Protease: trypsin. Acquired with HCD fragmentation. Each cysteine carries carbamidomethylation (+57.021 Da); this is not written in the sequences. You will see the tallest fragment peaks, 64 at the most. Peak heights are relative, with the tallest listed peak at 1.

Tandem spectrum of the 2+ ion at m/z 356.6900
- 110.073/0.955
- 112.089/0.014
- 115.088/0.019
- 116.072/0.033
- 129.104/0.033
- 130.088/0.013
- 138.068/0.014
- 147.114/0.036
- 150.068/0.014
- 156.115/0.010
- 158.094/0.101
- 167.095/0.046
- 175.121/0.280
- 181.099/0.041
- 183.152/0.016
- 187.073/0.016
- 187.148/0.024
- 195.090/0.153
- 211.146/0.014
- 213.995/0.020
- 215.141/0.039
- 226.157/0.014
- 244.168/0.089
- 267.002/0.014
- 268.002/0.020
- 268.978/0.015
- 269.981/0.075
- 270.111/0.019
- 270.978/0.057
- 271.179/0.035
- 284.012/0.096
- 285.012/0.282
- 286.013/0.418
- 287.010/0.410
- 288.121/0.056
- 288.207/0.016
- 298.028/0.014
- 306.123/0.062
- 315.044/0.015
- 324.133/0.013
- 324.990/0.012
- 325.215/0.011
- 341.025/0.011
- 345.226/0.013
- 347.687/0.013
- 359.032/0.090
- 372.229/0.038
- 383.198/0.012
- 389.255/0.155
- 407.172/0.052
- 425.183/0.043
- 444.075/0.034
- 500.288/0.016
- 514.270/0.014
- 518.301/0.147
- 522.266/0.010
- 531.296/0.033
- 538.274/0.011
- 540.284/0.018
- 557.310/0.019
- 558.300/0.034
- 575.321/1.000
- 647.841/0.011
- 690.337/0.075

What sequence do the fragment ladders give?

At charge 2+, a precursor m/z of 356.6900 gives a neutral mass of 711.365 Da.

y series, read from the C-terminus, starting from water plus a proton (19.018):
y1 175.121: +156.103 = R
y2 288.207: +113.086 = L/I
y3 389.255: +101.048 = T
y4 518.301: +129.046 = E
y5 575.321: +57.020 = G
From the final y ion to the full peptide (MH+): 137.05 = H

From a start of one proton (1.007), the b ions read from the N-terminal end:
b2 195.090: +194.083 = a gap (could be G + H, in either order)
b3 324.133: +129.043 = E
b4 425.183: +101.050 = T
b5 538.274: +113.091 = L/I
From the final b ion to the whole peptide (MH+ minus water): 156.09 = R

The matching peptide is HGETLR; 711.366 Da is its calculated mass. The ladders do not distinguish L from I.

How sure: very likely
Ion assignments: 175.121 = y1 +R, 288.207 = y2 +L, 389.255 = y3 +T, 518.301 = y4 +E, 575.321 = y5 +G, 195.090 = b2 +HG, 324.133 = b3 +E, 425.183 = b4 +T, 538.274 = b5 +L, 158.094 = y1-NH3, 271.179 = y2-NH3, 372.229 = y3-NH3, 500.288 = y4-H2O, 557.310 = y5-H2O, 558.300 = y5-NH3, 306.123 = b3-H2O, 407.172 = b4-H2O, 167.095 = a2, 347.687 = parent-H2O²⁺, 187.073 = int GE, 187.148 = int TL-CO, 215.141 = int TL, 270.111 = int GET-H2O, 288.121 = int GET, 110.073 = Imm-H, 112.089 = Imm-R-NH3